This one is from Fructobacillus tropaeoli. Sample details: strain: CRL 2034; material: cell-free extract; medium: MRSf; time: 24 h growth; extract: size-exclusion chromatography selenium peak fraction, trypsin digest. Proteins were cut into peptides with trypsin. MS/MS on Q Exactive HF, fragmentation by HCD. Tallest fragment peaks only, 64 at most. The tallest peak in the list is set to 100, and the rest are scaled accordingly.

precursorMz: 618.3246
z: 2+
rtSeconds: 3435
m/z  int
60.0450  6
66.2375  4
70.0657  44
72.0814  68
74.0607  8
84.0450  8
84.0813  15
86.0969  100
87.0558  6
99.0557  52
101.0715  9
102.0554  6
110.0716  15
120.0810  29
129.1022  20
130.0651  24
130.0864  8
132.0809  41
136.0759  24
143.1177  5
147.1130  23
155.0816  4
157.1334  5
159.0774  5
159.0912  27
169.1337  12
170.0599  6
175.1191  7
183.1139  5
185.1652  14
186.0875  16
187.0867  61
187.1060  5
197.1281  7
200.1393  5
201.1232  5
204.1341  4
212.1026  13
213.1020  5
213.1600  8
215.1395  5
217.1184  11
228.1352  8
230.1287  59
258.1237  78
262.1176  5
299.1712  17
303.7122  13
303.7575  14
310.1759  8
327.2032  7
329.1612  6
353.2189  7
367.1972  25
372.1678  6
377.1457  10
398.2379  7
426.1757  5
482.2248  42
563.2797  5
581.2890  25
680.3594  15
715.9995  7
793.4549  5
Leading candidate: AWANLVVN(+0.98)GYK
Match confidence: very strong, 99%
Modifications: deamidation on N8 | Calculated monoisotopic mass: 1234.6346 Da | Mass error: +0.0 ppm | Cleavages seen: 8 of 10 | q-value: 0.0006 | Protein match: Na+/H+ antiporter NhaC/MleN (NhaC) (nhaC, A0A3F3HCS3) | Position in protein: 275-285 | Species: Fructobacillus tropaeoli | Order taken from the database: A1-W2, N4-L5
Matched peaks:
- y1 +K, 147.1130
- y2 +Y, 310.1759
- y3 +G, 367.1972
- y4 +N(+0.98), 482.2248
- y5 +V, 581.2890
- y6 +V, 680.3594
- b2 +AW, 258.1237
- b3 +A, 329.1612
- y1-18, 129.1022
- y1-17, 130.0864
- b4-17, 426.1757
- a2, 230.1287
- int LV-28, 185.1652
- int AN, 186.0875
- int NL-28, 200.1393
- int LV, 213.1600
- int NL, 228.1352
- int ANL, 299.1712
- int NLV, 327.2032
- int WAN, 372.1678
- int ANLV, 398.2379
- immonium V, 72.0814
- immonium K-17, 84.0813
- immonium L/I, 86.0969
- immonium N, 87.0558
- immonium Y, 136.0759
- immonium W, 159.0912